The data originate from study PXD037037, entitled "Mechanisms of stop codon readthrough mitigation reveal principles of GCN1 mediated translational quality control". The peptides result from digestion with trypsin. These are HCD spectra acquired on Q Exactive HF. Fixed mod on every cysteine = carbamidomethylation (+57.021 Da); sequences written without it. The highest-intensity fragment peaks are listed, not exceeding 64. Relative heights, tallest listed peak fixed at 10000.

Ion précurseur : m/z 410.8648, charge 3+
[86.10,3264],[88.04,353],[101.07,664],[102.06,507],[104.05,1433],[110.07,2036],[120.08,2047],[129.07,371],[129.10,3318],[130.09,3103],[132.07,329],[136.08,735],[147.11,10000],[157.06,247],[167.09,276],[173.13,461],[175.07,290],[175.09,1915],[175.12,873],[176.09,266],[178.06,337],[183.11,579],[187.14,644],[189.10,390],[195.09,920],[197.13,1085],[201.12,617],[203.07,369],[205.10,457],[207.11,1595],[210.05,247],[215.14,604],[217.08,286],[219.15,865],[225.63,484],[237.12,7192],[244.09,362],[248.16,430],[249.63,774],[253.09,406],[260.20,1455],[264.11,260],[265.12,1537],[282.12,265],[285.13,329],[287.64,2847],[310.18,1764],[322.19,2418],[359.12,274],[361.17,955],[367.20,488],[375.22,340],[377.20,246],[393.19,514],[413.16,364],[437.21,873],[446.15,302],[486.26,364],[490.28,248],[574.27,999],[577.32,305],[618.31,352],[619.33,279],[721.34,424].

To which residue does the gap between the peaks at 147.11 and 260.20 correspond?
A residue mass of 113.08, that of leucine or isoleucine (L/I), matches the observed gap of 113.09.

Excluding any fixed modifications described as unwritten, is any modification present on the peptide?
No modifications to list.

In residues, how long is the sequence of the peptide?
Residues: 11.

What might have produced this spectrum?
MGHSLSDQDIK
Est. probability: 0.98
Alternatives: nothing close

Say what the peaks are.
147.11: y1; 260.20: y2; 375.22: y3; 618.31: y5; 413.16: b4; 129.10: y1-18; 130.09: y1-17; 486.26: y4-17; 264.11: GHS-18 internal; 282.12: GHS internal; 359.12: DQD internal; 446.15: SDQD internal; 86.10: immonium L/I; 88.04: immonium D; 101.07: immonium Q; 104.05: immonium M; 110.07: immonium H